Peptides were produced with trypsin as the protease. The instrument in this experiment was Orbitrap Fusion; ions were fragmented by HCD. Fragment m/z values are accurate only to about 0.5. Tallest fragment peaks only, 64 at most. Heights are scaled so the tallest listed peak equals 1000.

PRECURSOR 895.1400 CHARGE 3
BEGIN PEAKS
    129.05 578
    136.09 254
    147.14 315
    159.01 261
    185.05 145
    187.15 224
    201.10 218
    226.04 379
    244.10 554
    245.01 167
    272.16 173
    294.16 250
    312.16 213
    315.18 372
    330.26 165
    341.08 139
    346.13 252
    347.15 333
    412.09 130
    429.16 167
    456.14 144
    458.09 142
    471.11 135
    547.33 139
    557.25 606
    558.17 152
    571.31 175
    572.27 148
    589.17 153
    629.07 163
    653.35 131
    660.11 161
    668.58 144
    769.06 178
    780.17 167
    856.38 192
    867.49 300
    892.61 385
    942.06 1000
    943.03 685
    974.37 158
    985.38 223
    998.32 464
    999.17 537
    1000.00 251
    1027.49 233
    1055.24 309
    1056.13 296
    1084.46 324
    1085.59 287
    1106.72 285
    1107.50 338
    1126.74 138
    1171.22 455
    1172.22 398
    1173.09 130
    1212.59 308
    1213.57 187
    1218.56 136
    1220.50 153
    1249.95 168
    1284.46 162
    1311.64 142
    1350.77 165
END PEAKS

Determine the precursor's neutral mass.
2682.398 Da. Working: subtract the proton mass 1.00728 from the m/z, then multiply by 3.

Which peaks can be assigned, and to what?
y1-H2O = 129.05, immonium Y = 136.09, y1 = 147.14, a2 = 159.01, b2 = 187.15, b3-H2O = 226.04, b3 = 244.10, a4 = 315.18, y3 = 347.15, y5 = 557.25, y5 isotope = 558.17, y17(2+) = 892.61, y18(2+) = 942.06, y19(2+) = 998.32, y9 = 1027.49, y20(2+) = 1055.24, y10 = 1084.46, y21(2+) = 1106.72, y22(2+) = 1171.22, y11 = 1212.59, y11 isotope = 1213.57, y23(2+) = 1220.50, y12 = 1311.64

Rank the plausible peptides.
VSGVECLIVANDATVKGGSYYPITVK (99%)

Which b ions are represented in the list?
b2 and b3.